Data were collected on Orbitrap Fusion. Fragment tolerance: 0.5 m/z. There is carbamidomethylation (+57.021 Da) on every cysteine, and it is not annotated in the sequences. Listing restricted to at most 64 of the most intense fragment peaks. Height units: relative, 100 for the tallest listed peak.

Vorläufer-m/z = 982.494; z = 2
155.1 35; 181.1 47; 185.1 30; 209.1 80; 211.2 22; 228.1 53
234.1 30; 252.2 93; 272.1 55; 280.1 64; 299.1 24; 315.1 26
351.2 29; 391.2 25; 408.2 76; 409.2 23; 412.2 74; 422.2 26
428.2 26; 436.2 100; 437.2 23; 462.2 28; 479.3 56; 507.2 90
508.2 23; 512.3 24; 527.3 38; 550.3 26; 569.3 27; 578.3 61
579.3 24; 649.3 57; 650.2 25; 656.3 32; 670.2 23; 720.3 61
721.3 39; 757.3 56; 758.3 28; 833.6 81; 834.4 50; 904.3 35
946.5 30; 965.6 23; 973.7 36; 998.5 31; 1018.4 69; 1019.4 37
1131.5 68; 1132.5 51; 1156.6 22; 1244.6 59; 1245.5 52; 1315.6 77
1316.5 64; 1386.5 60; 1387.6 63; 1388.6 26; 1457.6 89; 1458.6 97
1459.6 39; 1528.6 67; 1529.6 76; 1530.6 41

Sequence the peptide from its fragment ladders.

With a charge of 2+, the precursor at m/z 982.494 amounts to 1962.973 Da as a neutral molecule.

For the y series, read from the C-terminus and start from water plus a proton (19.018):
y? 155.1: +136.1 = an unread stretch
y? 252.2: +97.1 = P
y? 412.2: +160.0 = C(+57.02)
y? 527.3: +115.1 = D
y? 656.3: +129.0 = E
y? 757.3: +101.0 = T
y? 904.3: +147.0 = F
y? 1018.4: +114.1 = N
y? 1131.5: +113.1 = L/I
y? 1244.6: +113.1 = L/I
y? 1315.6: +71.0 = A
y? 1386.5: +70.9 = A
y? 1457.6: +71.1 = A
y? 1528.6: +71.0 = A
End of the y ladder to MH+: 435.4 = an unread stretch

b ions in order from the N-terminus, measured from a proton (1.007):
b2 228.1: +227.1 = a gap consistent with A + R, or K/Q + V, or L/I + N
b3 299.1: +71.0 = A
b4 436.2: +137.1 = H
b5 507.2: +71.0 = A
b6 578.3: +71.1 = A
b7 649.3: +71.0 = A
b8 720.3: +71.0 = A
b10 946.5: +226.2 = a gap consistent with E + P, or L/I + L/I

Sequence with mass gaps: (227.1 Da)AHAAAALLNFTEDCP(136.1 Da). Read L as L or I.

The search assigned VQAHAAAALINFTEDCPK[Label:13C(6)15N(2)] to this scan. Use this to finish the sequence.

VQ accounts for the 227.1 gap (calc. 227.127).
K[Label:13C(6)15N(2)] accounts for the 136.1 gap (calc. 136.109).
Calculated mass 1962.971 Da; observed 1962.973 Da.

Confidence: near certain, 99%
Fragment assignments: b4 at 436.2, y13 M+1 at 1458.6, y2 at 252.2, b5 at 507.2, y13 at 1457.6, y15^2+ or b9 at 833.6, y11 at 1315.6, y14 M+1 at 1529.6, y3 at 412.2, y8 at 1018.4, y9 at 1131.5, y14 at 1528.6, y11 M+1 at 1316.5, y12 M+1 at 1387.6, b6 at 578.3, b8 at 720.3, y12 at 1386.5, y10 at 1244.6, b7 at 649.3, y6 at 757.3, b2 at 228.1, y10 M+1 at 1245.5, y9 M+1 at 1132.5, y4 at 527.3, y8 M+1 at 1019.4, parent-H2O^2+ at 973.7, y7 at 904.3, y1 at 155.1, y5 at 656.3, b10 at 946.5, y2-H2O at 234.1, y6 M+1 at 758.3, a6 at 550.3, b7 M+1 at 650.2, b6 M+1 at 579.3, b3 at 299.1, b5 M+1 at 508.2, b4 M+1 at 437.2, b2-NH3 at 211.2